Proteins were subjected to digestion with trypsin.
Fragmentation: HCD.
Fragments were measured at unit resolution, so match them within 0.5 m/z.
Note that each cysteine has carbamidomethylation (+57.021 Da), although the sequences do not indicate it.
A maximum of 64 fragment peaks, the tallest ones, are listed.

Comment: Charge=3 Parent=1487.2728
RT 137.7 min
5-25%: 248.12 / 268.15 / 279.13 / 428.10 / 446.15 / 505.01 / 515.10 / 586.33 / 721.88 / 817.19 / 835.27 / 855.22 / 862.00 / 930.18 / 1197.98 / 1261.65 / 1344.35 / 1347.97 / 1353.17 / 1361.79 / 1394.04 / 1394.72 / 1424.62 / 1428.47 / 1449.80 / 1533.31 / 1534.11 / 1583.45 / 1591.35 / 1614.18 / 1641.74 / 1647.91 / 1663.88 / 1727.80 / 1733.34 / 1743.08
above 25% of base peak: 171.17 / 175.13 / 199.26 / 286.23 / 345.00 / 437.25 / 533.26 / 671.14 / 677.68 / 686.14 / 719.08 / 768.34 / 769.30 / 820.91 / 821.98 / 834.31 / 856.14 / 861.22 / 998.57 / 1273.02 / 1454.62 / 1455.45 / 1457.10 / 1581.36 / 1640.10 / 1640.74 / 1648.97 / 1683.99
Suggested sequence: none found
Precursor neutral mass: 4458.797 Da